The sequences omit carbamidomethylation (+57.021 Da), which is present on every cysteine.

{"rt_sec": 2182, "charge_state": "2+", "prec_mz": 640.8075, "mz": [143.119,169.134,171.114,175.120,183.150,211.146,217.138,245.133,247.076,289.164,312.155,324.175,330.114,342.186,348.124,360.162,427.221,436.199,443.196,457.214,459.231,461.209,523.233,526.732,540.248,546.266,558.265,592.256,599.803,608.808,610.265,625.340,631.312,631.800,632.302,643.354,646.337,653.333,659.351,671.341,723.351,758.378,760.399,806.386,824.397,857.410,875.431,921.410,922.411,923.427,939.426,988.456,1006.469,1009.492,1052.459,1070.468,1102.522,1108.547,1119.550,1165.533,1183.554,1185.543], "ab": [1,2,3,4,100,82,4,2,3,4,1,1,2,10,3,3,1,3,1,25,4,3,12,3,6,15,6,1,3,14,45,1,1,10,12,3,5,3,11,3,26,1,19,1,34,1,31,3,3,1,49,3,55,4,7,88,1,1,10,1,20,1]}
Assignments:
175.120 → y1
289.164 → y2
436.199 → y3
523.233 → y4
610.265 → y5
723.351 → y6
824.397 → y7
939.426 → y8
1070.468 → y9
1183.554 → y10
211.146 → b2
342.186 → b3
457.214 → b4
558.265 → b5
671.341 → b6
758.378 → b7
459.231 → y4-CH4SO
546.266 → y5-CH4SO
592.256 → y5-H2O
659.351 → y6-CH4SO
760.399 → y7-CH4SO
806.386 → y7-H2O
875.431 → y8-CH4SO
921.410 → y8-H2O
461.209 → y8-H2O²⁺
1006.469 → y9-CH4SO
1052.459 → y9-H2O
526.732 → y9-H2O²⁺
1119.550 → y10-CH4SO
1165.533 → y10-H2O
324.175 → b3-H2O
540.248 → b5-H2O
653.333 → b6-H2O
183.150 → a2
643.354 → a6
608.808 → precursor-CH4SO²⁺
631.800 → precursor-H2O²⁺
217.138 → internal LM-CO
245.133 → internal LM
247.076 → internal MD
330.114 → internal MDT-H2O
348.124 → internal MDT
360.162 → internal LMD
632.302 → precursor-H2O²⁺+i
Assignment: PLMDTLSSM[Oxidation]NR
Reliability: confident
Mods: oxidation on M9; Molecular formula: C51H89N15O19S2; Calculated mass: 1279.5901 Da; Matched intensity: 95%; Protein: Putative E3 ubiquitin-protein ligase UBR7 (UBR7, Q8N806); Species: Homo sapiens; Observed mass: 1279.600 Da

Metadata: Taxon: Homo sapiens. These are HCD spectra.